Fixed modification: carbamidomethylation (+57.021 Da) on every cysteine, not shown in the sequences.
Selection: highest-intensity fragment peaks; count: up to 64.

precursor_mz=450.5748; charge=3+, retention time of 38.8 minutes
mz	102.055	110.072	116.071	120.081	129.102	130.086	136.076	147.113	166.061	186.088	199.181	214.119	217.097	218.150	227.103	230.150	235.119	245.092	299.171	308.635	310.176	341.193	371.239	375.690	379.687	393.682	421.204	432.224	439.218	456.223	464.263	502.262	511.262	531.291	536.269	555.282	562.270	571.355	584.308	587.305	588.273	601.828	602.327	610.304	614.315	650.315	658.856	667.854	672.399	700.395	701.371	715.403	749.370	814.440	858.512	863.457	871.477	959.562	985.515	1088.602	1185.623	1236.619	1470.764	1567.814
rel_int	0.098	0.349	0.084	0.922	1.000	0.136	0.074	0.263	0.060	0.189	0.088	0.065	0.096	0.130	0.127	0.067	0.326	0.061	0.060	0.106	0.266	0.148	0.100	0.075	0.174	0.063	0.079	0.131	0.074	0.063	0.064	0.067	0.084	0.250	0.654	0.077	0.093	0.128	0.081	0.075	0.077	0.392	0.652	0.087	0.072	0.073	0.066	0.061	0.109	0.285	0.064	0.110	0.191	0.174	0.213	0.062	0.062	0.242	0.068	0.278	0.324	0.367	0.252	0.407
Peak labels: 147.113 y1+ +K | 310.176 y2+ +Y | 439.218 y3+ +E | 536.269 y4+ +P | 650.315 y5+ +N | 562.270 y9++ | 1236.619 y10+ +L | 571.355 b5+ | 700.395 b6+ +E | 814.440 b7+ +N | 129.102 y1-H2O+ | 130.086 y1-NH3+ | 421.204 y3-H2O+ | 610.304 y10-NH3++ | 199.181 a2+ | 672.399 a6+ | 371.239 int(LRT) | 102.055 immonium E | 136.076 immonium Y
Best match: LLRTSENPEYK (confidence 0.99)
Modified residues: none
Chemical formula: C59H96N16O20
Share of listed intensity explained: 35%
Backbone bonds with an ion: 8 of 10
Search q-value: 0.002
Stretches of unproven order: R3-S5

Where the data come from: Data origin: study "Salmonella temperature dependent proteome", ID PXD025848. This one is from Salmonella enterica subsp. enterica serovar Typhimurium str. 14028S. Sample conditions: strain: 14028s (NCTC 12023); genotype: wild type; material: whole cell lysate; treatment: growth temperature 20 °C; medium: LB medium. The proteins underwent trypsin digestion. Data were collected on Q Exactive.